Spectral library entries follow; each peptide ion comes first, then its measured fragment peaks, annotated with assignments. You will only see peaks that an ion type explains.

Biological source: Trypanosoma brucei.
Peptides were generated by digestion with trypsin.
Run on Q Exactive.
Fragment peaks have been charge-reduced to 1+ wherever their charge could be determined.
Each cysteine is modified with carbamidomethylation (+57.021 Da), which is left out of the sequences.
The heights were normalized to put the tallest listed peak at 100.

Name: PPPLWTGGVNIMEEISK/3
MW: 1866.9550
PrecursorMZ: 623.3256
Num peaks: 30
102.055 19 immonium E
104.053 19 immonium M
129.103 32 y1-H2O
130.087 5 y1-NH3
147.113 17 y1
159.077 5 internal-TG
159.092 8 immonium W
173.129 6 internal-IS-CO
183.113 13 internal-IS-H2O
200.141 36 internal-NI-CO
201.124 9 internal-IS
228.134 8 internal-NI
234.145 24 y2
259.093 5 internal-EE
261.091 5 internal-ME
347.231 8 y3
390.133 11 internal-MEE
405.250 21 b4
476.269 8 y4
587.303 8 y5-H2O
591.324 15 b5
605.319 42 y5
736.357 100 y6
788.409 7 b8-H2O
806.420 71 b8
849.429 15 y7
877.491 9 a9
905.487 29 b9
963.471 26 y8
1019.530 34 b10
How sure: confident

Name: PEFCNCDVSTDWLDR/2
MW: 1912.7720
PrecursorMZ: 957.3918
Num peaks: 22
120.081 27 immonium F
133.043 5 immonium C(cam)
159.092 14 immonium W
175.119 75 y1
199.107 53 a2
227.103 100 b2
290.147 14 y2
308.107 8 internal-FC
374.171 28 b3
403.229 21 y3
516.243 30 internal-TDWL
534.204 9 b4
589.308 73 y4
648.242 6 b5
704.340 11 y5
805.381 11 y6
892.413 90 y7
991.483 7 y8
1106.499 14 y9
1266.532 24 y10
1380.575 36 y11
1540.635 10 y12
How sure: confident

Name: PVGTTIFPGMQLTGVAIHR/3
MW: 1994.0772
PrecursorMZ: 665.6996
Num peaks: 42
101.072 13 immonium Q
104.053 16 immonium M
110.072 7 immonium H
120.081 16 immonium F
155.082 13 internal-PG
169.134 39 a2
175.119 17 y1
187.145 4 internal-TI-CO
197.129 18 b2
215.139 14 internal-TI
254.150 8 b3
286.120 4 internal-PGM
312.179 12 y2
327.205 4 a4
337.187 8 b4-H2O
355.198 16 b4
373.207 5 internal-GTTI
414.181 25 internal-PGMQ
425.263 10 y3
438.235 10 b5-H2O
456.244 7 b5
496.300 30 y4
541.336 4 a6
551.321 14 b6-H2O
569.331 17 b6
595.368 12 y5
652.389 61 y6
688.403 6 a7
698.387 13 b7-H2O
716.399 19 b7
753.437 100 y7
866.521 46 y8
870.473 22 b9
976.563 9 y9-H2O
994.585 18 y9
1001.516 5 b10
1111.551 4 b11-H2O
1129.568 10 b11
1182.640 7 y11
1261.683 7 y12-H2O
1279.696 67 y12
1426.761 20 y13
How sure: confident

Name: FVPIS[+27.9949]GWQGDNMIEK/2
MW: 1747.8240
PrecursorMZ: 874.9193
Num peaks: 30
101.072 6 immonium Q
120.081 57 immonium F
129.103 25 y1-H2O
130.087 12 y1-NH3
147.113 26 y1
159.092 12 immonium W
183.150 100 internal-PI-CO
197.129 4 internal-VP
211.144 29 internal-PI
219.150 40 a2
247.144 13 b2
258.146 17 y2-H2O
276.157 20 y2
326.171 19 internal-PIS[+27.9949]
383.194 5 internal-PIS[+27.9949]G
389.240 7 y3
569.269 8 internal-PIS[+27.9949]GW
634.324 15 y5
697.330 10 internal-PIS[+27.9949]GWQ
743.341 6 y13-NH3^2
806.375 40 y7
917.410 17 y8-NH3
934.430 23 y8
1120.507 6 y9
1177.537 16 y10
1274.550 12 y11-H2O
1275.535 6 y11-NH3
1292.559 47 y11
1405.632 10 y12
1502.698 91 y13
How sure: probable